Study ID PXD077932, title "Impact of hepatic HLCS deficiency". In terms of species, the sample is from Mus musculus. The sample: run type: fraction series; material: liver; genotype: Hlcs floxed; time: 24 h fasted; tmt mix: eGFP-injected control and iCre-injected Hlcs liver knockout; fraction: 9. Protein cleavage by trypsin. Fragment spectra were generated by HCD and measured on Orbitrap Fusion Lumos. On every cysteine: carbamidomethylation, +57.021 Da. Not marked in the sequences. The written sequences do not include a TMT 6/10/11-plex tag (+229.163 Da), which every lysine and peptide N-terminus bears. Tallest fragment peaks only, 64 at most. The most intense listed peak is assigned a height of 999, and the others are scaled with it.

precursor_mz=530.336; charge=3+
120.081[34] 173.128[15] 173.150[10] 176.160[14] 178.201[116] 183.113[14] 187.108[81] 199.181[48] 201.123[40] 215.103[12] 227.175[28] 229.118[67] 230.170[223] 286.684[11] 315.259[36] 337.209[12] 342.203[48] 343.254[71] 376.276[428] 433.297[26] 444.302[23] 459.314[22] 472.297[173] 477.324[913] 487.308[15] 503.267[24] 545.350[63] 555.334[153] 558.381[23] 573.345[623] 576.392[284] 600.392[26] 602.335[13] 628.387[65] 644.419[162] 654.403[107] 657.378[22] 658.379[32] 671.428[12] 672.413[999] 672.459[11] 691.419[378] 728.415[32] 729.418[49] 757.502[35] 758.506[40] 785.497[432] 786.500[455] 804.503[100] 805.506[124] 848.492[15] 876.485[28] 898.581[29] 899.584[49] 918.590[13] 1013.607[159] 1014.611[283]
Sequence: LETVILDVTK (99%)
PTMs: only the fixed ones
Intensity explained: 86%
Backbone bonds with an ion: 9 of 9
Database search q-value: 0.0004
Neutral mass: 1587.986 Da
Residues the ladder does not order: none
Peak annotations:
mz,ion
173.13,int(TV-CO)
183.11,int(TV-H2O)
187.11,int(DV-CO)
199.18,int(IL-CO)
201.12,int(TV)
215.10,int(DV)
227.18,int(IL)
229.12,int(LD)
230.17,whole tag
315.26,a1
337.21,y4-H2O++
342.20,int(ILD)
343.25,b1
376.28,y1
444.30,a2
459.31,y2-H2O
472.30,b2
477.32,y2
545.35,a3
555.33,b3-H2O
558.38,y3-H2O
573.35,b3
576.39,y3
644.42,a4
654.40,b4-H2O
672.41,b4
691.42,y4
757.50,a5
785.50,b5
786.50,y5-H2O
804.50,y5
898.58,b6
899.58,y6-H2O
1013.61,b7